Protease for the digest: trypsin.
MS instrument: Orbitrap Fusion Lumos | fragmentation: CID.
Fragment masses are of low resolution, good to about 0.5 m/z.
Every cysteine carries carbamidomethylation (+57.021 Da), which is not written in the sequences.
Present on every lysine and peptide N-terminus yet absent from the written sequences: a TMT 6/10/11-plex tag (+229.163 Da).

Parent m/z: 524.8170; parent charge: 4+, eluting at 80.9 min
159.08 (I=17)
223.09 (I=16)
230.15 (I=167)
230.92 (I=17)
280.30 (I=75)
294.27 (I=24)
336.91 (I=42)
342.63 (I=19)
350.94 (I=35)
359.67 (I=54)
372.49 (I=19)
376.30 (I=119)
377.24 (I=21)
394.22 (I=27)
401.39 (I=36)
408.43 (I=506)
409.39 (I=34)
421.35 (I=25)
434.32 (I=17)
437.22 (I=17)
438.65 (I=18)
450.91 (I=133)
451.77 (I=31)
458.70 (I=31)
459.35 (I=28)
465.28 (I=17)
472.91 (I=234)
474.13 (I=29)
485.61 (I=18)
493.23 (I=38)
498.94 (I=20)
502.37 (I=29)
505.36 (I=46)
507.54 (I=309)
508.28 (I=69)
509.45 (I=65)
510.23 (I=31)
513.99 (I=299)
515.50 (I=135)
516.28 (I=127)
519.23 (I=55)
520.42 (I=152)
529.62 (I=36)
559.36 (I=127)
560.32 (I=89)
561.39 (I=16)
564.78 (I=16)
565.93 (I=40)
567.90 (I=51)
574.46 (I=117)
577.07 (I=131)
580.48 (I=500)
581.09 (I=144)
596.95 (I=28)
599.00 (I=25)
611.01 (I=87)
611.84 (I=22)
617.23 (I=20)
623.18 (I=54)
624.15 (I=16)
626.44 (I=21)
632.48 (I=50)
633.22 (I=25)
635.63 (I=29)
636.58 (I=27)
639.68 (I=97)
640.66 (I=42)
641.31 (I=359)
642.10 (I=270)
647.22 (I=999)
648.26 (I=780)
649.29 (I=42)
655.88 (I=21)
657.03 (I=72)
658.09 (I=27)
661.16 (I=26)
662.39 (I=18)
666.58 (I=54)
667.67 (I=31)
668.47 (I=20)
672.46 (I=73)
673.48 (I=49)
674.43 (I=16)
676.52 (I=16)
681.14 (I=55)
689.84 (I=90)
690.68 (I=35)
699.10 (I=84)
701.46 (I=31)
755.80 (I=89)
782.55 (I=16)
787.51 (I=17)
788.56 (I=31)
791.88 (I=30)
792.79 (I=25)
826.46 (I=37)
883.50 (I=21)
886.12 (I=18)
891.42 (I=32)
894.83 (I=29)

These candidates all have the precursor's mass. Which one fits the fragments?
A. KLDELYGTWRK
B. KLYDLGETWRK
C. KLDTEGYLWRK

The answer is KLDELYGTWRK, option A. Counting the matched b and y ions gives 18 for A, 12 for B and 14 for C.

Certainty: 99%
Ion assignments: 376.30 y1+, 377.24 y1+ iso1, 408.43 b3++, 472.91 b4++, 559.36 a1+, 574.46 b10+++, 577.07 y7++, 611.01 b6++, 639.68 b7++, 641.31 y8++, 689.84 b8++ or y9-H2O++, 699.10 y9++, 755.80 y10++